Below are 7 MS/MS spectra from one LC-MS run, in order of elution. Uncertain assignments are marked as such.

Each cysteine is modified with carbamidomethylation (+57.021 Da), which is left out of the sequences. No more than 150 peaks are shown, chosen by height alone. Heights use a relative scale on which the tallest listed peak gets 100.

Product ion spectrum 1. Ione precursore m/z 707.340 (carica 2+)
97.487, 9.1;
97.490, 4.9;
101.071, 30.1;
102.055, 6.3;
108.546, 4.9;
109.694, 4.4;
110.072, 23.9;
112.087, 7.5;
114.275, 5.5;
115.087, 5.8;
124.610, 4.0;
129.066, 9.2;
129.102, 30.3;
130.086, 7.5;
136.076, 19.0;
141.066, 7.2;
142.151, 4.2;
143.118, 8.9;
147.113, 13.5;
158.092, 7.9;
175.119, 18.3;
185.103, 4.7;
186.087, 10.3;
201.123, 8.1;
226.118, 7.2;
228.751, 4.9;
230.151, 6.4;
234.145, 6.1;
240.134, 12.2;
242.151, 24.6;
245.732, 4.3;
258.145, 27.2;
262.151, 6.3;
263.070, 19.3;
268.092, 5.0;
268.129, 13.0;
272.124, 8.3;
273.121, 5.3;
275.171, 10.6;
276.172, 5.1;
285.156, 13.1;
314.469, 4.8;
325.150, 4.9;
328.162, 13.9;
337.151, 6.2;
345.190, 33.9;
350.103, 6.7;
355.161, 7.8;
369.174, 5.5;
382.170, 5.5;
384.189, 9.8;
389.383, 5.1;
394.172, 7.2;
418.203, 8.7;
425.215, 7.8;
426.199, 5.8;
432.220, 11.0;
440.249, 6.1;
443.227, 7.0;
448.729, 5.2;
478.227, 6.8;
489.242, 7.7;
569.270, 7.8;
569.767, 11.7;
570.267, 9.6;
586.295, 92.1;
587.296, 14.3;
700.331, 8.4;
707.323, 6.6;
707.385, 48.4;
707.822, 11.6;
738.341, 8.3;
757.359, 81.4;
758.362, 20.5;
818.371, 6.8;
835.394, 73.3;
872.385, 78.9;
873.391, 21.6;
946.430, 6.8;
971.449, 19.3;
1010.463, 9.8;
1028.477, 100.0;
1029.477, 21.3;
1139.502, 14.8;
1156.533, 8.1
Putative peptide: unknown

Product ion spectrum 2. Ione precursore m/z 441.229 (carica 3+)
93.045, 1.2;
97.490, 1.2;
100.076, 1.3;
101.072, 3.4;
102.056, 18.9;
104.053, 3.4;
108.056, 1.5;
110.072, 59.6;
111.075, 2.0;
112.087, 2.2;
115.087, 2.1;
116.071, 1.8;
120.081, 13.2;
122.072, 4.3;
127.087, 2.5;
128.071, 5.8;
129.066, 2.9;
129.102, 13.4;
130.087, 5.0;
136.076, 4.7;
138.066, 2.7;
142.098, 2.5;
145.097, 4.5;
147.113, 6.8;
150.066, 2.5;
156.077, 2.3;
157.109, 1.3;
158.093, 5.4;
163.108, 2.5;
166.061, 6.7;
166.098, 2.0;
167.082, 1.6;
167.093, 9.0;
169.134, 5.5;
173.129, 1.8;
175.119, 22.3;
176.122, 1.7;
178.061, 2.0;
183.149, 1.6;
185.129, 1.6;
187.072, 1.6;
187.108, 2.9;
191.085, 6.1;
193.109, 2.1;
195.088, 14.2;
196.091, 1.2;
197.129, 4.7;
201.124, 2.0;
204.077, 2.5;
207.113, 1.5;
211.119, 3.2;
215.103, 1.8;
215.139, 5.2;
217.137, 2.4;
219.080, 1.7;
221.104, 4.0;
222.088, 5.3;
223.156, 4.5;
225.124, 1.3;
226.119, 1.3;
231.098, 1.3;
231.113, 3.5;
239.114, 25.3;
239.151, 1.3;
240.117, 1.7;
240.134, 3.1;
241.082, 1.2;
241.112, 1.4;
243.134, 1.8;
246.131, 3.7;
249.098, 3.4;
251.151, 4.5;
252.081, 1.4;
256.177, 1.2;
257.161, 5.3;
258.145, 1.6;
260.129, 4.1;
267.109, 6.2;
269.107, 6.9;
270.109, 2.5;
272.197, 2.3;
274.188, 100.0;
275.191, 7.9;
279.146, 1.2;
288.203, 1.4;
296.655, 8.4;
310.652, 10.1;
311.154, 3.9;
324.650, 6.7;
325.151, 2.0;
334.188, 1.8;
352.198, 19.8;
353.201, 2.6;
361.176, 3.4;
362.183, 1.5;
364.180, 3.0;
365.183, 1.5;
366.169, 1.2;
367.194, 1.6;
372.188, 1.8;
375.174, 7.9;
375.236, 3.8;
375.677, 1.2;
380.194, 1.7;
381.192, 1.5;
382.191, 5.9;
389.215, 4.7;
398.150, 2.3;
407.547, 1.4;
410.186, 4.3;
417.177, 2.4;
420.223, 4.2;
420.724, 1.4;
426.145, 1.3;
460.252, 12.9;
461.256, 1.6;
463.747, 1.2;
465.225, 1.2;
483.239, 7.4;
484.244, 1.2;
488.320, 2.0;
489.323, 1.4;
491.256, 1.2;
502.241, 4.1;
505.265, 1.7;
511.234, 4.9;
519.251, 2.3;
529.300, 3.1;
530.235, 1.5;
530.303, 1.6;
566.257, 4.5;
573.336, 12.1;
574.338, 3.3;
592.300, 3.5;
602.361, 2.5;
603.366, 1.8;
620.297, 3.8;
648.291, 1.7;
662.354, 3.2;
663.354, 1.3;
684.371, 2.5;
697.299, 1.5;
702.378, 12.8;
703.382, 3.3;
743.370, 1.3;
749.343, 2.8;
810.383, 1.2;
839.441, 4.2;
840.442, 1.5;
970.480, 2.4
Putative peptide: unknown

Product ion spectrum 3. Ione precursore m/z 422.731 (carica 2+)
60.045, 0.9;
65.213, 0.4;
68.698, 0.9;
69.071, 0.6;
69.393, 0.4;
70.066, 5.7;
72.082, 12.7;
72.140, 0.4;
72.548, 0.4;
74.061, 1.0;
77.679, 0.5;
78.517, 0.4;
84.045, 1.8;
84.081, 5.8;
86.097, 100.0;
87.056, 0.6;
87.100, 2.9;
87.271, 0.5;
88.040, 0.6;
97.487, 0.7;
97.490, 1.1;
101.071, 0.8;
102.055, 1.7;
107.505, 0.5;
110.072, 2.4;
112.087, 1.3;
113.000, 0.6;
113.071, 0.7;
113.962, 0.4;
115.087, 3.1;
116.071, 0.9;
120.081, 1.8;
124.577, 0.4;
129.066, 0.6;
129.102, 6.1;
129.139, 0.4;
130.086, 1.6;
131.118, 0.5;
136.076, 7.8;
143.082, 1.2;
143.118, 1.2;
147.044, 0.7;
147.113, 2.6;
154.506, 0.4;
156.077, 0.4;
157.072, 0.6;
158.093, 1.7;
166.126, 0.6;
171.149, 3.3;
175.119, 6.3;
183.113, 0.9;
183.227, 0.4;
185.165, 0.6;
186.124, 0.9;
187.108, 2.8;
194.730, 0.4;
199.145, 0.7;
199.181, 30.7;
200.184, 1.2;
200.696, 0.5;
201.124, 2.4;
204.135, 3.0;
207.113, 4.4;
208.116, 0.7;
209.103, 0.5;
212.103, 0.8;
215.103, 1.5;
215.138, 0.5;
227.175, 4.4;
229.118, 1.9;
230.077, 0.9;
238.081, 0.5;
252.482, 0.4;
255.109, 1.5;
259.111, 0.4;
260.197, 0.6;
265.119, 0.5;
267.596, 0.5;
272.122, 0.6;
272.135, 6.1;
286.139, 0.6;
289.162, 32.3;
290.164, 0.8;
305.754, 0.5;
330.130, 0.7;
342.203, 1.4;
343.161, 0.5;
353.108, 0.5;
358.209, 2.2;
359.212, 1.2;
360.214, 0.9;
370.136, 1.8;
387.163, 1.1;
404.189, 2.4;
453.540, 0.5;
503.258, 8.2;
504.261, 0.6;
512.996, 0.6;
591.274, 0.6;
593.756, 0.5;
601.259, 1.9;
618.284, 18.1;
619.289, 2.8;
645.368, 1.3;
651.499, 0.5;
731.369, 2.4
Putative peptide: LLDVDNR
Reliability: 95%
Annotation:
  175.119 y1 +R
  289.162 y2 +N
  404.189 y3 +D
  503.258 y4 +V
  618.284 y5 +D
  731.369 y6 +L
  227.175 b2 +LL
  342.203 b3 +D
  158.093 y1-NH3
  272.135 y2-NH3
  387.163 y3-NH3
  601.259 y5-NH3
  199.181 a2
  187.108 int DV-CO
  201.124 int LD-CO
  215.103 int DV
  229.118 int LD
  230.077 int DN
  330.130 int DVD
  72.082 Imm-V
  86.097 Imm-L/I
  87.056 Imm-N
  88.040 Imm-D
  112.087 Imm-R-NH3
  87.100 Imm-L/I iso1
  200.184 a2 iso1
  290.164 y2 iso1
  504.261 y4 iso1
  619.289 y5 iso1

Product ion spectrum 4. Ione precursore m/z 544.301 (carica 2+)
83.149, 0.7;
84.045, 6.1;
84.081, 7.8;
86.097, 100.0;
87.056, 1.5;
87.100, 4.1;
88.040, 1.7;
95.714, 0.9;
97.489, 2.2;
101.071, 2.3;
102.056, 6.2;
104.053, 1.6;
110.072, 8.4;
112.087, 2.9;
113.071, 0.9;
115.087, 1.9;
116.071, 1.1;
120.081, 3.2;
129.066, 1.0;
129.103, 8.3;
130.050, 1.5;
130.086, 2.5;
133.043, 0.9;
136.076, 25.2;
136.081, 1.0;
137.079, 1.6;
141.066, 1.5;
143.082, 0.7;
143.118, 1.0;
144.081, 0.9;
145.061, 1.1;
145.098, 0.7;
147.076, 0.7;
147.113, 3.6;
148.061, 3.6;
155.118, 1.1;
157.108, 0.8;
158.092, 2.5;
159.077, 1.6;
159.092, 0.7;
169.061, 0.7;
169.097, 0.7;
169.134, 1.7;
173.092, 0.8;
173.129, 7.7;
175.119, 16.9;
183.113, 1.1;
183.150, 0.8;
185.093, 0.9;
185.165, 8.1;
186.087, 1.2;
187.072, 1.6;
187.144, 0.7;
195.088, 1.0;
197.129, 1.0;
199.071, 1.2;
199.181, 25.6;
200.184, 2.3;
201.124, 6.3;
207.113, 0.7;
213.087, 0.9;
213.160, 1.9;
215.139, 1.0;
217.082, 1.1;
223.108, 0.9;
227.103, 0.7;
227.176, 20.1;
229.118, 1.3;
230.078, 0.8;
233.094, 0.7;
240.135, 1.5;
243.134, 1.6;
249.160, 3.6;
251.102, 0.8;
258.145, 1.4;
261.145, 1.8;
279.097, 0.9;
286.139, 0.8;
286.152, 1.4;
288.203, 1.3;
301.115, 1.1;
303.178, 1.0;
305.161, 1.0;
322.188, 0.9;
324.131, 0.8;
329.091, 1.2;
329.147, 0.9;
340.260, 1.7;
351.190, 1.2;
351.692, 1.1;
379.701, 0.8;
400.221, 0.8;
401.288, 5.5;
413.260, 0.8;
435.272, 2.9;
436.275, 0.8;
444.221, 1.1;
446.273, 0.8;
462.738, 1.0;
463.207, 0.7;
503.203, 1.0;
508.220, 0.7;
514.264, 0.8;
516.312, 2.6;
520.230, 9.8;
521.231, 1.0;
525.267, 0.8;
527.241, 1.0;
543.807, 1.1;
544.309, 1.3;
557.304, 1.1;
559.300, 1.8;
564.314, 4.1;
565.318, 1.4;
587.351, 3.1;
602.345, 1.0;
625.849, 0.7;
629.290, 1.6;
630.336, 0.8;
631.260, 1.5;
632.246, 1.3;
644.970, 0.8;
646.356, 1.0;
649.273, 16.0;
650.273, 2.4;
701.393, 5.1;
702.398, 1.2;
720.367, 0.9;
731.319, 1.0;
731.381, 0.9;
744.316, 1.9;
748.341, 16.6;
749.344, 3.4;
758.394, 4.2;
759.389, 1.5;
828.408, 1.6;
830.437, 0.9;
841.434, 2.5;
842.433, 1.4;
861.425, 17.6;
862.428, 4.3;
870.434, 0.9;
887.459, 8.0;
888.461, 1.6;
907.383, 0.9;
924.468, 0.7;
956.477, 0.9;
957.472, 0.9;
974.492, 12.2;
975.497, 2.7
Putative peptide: LIIVEGCQR
Reliability: 98%
Annotation:
  175.119 y1 +R
  303.178 y2 +Q
  463.207 y3 +C
  520.230 y4 +G
  649.273 y5 +E
  748.341 y6 +V
  861.425 y7 +I
  227.176 b2 +LI
  340.260 b3 +I
  157.108 y1-H2O
  158.092 y1-NH3
  286.152 y2-NH3
  503.203 y4-NH3
  631.260 y5-H2O
  632.246 y5-NH3
  731.319 y6-NH3
  199.181 a2
  159.077 int EG-CO
  169.061 int EG-H2O
  185.165 int IV-CO
  187.072 int EG
  201.124 int VE-CO
  213.160 int IV
  229.118 int VE
  286.139 int VEG
  84.045 Imm-E-H2O
  86.097 Imm-L/I
  101.071 Imm-Q
  102.056 Imm-E
  112.087 Imm-R-NH3
  133.043 Imm-C(cam)
  87.100 Imm-L/I iso1
  200.184 a2 iso1
  521.231 y4 iso1
  650.273 y5 iso1
  749.344 y6 iso1
  862.428 y7 iso1

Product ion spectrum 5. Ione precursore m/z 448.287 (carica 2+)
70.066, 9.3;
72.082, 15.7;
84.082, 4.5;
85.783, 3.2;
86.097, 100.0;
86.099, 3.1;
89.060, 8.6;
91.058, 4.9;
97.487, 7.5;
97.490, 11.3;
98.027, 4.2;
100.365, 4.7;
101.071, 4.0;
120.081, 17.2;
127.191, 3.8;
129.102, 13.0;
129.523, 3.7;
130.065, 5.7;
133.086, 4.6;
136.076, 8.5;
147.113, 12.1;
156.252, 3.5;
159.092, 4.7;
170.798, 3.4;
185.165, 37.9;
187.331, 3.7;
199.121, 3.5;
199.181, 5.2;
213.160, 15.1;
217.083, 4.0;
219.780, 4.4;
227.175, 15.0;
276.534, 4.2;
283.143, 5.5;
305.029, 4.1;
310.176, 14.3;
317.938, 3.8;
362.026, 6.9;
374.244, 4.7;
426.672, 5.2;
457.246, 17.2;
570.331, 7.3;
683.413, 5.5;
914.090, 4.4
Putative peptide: IVILFYK
Reliability: 85%
Annotation:
  147.113 y1 +K
  310.176 y2 +Y
  457.246 y3 +F
  570.331 y4 +L
  683.413 y5 +I
  213.160 b2 +IV
  129.102 y1-H2O
  185.165 a2
  199.181 int IL-CO
  227.175 int IL
  374.244 int ILF
  72.082 Imm-V
  84.082 Imm-K-NH3
  86.097 Imm-L/I
  120.081 Imm-F
  136.076 Imm-Y

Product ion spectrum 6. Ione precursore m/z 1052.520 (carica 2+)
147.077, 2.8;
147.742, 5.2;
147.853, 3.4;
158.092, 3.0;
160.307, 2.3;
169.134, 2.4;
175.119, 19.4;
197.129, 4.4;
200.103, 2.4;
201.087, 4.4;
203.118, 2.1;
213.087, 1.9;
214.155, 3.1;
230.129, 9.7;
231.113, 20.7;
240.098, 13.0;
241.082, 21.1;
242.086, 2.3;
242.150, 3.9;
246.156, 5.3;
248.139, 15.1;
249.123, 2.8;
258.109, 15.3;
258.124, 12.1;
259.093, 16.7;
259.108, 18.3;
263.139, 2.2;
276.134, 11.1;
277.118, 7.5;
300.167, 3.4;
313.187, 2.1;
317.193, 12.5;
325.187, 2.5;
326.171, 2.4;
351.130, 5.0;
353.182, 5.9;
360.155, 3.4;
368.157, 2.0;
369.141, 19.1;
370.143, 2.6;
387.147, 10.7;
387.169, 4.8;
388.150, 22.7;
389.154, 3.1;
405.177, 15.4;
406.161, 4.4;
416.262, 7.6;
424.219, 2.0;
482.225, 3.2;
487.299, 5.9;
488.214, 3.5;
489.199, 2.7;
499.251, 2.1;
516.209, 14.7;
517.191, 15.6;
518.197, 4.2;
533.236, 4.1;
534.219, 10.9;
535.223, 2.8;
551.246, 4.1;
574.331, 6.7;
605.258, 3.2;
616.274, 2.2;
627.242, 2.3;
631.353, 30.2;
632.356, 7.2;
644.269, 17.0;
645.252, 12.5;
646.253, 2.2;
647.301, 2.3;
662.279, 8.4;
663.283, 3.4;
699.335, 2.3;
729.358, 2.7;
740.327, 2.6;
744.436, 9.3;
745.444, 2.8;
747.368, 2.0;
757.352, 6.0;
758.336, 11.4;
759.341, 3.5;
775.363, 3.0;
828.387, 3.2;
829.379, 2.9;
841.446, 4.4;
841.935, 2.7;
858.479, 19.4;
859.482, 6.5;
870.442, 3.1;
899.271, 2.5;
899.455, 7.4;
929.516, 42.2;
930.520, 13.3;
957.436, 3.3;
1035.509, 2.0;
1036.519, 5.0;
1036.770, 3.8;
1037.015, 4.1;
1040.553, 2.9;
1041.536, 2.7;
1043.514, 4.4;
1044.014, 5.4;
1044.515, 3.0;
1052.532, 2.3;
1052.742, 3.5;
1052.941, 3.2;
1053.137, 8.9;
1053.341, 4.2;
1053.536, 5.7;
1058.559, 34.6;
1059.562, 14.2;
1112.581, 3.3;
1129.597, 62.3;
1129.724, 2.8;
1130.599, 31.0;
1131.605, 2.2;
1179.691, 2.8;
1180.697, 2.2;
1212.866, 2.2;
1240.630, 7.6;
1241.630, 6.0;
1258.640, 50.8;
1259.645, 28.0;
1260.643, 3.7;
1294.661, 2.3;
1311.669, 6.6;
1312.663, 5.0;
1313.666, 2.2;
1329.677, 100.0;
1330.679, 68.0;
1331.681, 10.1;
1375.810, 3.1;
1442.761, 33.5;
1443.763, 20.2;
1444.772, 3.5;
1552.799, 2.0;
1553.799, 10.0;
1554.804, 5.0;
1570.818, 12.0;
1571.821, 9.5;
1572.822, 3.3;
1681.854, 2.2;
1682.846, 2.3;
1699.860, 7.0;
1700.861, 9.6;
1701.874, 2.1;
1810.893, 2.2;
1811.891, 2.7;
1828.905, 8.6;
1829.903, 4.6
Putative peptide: no peptide assigned

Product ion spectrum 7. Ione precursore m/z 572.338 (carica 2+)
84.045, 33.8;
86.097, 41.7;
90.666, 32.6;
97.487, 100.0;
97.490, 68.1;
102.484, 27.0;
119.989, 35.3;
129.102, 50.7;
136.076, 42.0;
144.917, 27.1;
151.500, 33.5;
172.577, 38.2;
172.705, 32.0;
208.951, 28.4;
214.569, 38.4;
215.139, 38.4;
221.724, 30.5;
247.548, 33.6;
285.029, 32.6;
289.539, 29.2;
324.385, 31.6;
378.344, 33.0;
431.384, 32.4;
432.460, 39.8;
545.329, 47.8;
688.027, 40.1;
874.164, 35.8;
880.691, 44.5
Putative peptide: not identified

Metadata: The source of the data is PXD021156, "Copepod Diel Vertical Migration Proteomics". The study examines how daily physiological rhythms and diel vertical migration affect the metabolism of the subtropical copepod Pleuromamma xiphias. Individual copepods were collected in plankton tows at different times of day, representing different phases of migration, and were analysed by label-free proteomics with repeat injections. Sample conditions: organism: Pleuromamma xiphias; material: whole body (single copepod); setting: open ocean, subtropical Atlantic, plankton tow. Proteins were cut into peptides with trypsin. Precursors were fragmented using HCD; instrument: Q Exactive.